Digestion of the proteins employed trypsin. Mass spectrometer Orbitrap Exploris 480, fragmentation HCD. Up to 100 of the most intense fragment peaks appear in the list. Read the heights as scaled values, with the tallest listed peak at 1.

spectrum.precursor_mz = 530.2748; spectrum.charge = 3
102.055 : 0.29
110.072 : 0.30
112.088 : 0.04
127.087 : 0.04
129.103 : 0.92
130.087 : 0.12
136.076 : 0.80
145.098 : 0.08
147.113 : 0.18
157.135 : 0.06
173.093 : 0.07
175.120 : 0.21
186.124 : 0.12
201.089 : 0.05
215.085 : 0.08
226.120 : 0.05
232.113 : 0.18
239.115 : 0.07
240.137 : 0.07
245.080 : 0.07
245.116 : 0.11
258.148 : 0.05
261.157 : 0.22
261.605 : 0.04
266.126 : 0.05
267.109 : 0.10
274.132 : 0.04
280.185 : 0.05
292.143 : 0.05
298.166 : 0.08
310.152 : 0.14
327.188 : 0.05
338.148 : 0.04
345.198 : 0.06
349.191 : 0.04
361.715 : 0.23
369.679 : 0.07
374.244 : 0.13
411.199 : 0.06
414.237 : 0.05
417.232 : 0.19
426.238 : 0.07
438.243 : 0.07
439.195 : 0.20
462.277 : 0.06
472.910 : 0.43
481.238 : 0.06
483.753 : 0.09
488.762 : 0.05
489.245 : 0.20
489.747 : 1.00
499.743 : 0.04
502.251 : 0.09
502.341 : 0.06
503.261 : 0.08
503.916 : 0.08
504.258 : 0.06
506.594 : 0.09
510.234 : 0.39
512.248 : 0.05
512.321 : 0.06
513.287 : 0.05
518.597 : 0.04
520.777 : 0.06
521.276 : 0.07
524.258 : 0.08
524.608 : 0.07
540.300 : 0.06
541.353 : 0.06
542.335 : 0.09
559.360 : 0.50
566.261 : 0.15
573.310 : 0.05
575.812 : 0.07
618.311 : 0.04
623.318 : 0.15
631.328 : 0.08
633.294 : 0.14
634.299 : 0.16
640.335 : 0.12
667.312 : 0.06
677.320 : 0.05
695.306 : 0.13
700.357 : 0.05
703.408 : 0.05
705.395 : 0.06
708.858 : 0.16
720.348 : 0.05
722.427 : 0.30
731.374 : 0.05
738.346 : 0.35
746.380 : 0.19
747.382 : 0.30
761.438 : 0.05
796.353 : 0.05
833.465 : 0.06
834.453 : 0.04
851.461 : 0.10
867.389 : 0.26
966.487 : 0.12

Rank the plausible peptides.
ATHEALDEYGKINK
Confidence: 99%

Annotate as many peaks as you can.
147.113 [y1 +K] | 261.157 [y2 +N] | 374.244 [y3 +I] | 502.341 [y4 +K] | 559.360 [y5 +G] | 280.185 [y5²⁺] | 722.427 [y6 +Y] | 361.715 [y6²⁺] | 851.461 [y7 +E] | 426.238 [y7²⁺] | 966.487 [y8 +D] | 483.753 [y8²⁺] | 540.300 [y9²⁺ +L] | 575.812 [y10²⁺ +A] | 640.335 [y11²⁺ +E] | 708.858 [y12²⁺ +H] | 472.910 [y12³⁺] | 506.594 [y13³⁺ +T] | 173.093 [b2 +AT] | 310.152 [b3 +H] | 439.195 [b4 +E] | 510.234 [b5 +A] | 623.318 [b6 +L] | 738.346 [b7 +D] | 369.679 [b7²⁺] | 867.389 [b8 +E] | 129.103 [y1-H2O] | 130.087 [y1-NH3] | 542.335 [y5-NH3] | 705.395 [y6-NH3] | 833.465 [y7-H2O] | 834.453 [y7-NH3] | 417.232 [y7-H2O²⁺] | 631.328 [y11-H2O²⁺] | 700.357 [y12-NH3²⁺] | 292.143 [b3-H2O] | 145.098 [a2] | 411.199 [a4] | 186.124 [internal GK] | 201.089 [internal EA] | 239.115 [internal TH] | 245.080 [internal DE] | 267.109 [internal HE] | 338.148 [internal HEA] | 349.191 [internal YGK] | 462.277 [internal YGKI] | 102.055 [Imm-E] | 110.072 [Imm-H] | 136.076 [Imm-Y]